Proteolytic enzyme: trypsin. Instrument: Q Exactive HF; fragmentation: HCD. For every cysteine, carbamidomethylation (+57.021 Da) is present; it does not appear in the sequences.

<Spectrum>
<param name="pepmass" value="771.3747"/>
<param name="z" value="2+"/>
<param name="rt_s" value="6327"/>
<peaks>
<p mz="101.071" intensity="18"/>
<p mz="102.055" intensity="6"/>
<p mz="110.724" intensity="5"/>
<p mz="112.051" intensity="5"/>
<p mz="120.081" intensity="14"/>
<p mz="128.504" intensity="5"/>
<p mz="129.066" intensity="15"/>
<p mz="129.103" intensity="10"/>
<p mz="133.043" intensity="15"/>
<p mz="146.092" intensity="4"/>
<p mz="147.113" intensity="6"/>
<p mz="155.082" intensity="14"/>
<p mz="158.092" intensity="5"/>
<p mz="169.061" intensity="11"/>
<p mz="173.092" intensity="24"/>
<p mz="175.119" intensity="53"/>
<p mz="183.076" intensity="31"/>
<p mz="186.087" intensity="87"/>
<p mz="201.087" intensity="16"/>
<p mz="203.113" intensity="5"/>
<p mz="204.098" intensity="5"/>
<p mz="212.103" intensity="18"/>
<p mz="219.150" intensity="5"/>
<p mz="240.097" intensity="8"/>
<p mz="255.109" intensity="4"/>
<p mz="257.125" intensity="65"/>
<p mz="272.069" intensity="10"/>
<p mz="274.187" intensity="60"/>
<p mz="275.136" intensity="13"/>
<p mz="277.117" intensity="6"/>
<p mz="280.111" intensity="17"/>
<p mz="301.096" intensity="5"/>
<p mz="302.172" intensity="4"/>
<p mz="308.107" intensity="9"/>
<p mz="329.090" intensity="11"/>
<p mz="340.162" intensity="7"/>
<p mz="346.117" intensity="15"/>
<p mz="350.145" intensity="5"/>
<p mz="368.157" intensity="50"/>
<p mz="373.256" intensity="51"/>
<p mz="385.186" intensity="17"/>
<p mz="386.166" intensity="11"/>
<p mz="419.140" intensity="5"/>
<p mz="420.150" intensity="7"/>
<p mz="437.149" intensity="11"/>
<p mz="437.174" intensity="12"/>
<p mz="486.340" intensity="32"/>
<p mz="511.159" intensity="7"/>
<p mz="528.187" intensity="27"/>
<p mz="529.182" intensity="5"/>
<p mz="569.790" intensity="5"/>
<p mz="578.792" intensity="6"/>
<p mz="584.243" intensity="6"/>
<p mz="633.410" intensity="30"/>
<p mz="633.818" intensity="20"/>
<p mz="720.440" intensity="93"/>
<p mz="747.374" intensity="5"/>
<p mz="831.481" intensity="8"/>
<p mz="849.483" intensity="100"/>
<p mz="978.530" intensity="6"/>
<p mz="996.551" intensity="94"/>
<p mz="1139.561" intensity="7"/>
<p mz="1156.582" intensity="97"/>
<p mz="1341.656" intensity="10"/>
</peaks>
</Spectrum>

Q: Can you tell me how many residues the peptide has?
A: 13 amino acid residues.

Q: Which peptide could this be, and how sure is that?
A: EAGQCFESFLVVR - 99%

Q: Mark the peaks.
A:
849.483,y7
1156.582,y9
996.551,y8
720.440,y6
186.087,GQ internal
257.125,AGQ internal
274.187,y2
175.119,y1
373.256,y3
368.157,b4-H2O
486.340,y4
183.076,b2-H2O
633.410,y5
528.187,b5-H2O
173.092,a2
633.818,y10-H2O 2+
101.071,Q immonium
280.111,CF-CO internal
201.087,b2
346.117,GQC internal
129.066,AG internal
133.043,C(cam) immonium
120.081,F immonium
437.149,CFE internal
386.166,b4
1341.656,y11
308.107,CF internal
831.481,y7-H2O
240.097,b3-H2O
1139.561,y9-NH3
277.117,FE internal
578.792,y9 2+
102.055,a1
158.092,y1-NH3
419.140,CFE-H2O internal
569.790,y9-H2O 2+